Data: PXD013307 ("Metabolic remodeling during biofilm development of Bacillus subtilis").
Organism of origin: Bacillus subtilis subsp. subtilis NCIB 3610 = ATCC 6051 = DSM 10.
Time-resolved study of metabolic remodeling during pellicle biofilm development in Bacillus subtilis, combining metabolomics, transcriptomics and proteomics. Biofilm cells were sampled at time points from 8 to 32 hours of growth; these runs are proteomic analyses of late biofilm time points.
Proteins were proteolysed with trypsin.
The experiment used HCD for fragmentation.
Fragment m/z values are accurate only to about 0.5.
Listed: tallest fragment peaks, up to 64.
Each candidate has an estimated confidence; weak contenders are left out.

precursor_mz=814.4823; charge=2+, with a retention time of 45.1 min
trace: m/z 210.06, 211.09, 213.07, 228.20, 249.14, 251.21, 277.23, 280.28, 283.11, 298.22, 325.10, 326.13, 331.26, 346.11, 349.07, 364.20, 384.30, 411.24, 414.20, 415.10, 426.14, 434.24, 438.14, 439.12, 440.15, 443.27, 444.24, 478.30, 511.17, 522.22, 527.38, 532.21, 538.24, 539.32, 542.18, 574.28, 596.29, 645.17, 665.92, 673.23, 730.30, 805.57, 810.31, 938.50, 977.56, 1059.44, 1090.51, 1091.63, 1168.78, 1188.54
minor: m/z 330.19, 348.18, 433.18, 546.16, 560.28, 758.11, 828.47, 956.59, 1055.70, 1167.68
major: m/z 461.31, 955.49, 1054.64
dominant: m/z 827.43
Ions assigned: 730.30 = y7, 827.43 = y8, 414.20 = y8²⁺, 955.49 = y9, 1054.64 = y10, 1167.68 = y11, 665.92 = y12²⁺, 758.11 = y14²⁺, 211.09 = b2, 298.22 = b3, 461.31 = b4, 574.28 = b5, 527.38 = y5-H2O, 443.27 = b4-H2O, 433.18 = a4, 546.16 = a5, 805.57 = p-H2O²⁺, 828.47 = y8+i, 956.59 = y9+i, 1055.70 = y10+i, 1168.78 = y11+i
Proposed peptide: IPSYLVKPGQTIGVR (confidence 0.99)
Calculated monoisotopic mass: 1626.9457 Da
Mass error: +2.7 ppm
Intensity explained: 62%
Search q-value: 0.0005
Observed mass: 1626.950 Da
Cleavage: one end was not made by the enzyme
Stretches of unproven order: G9-R15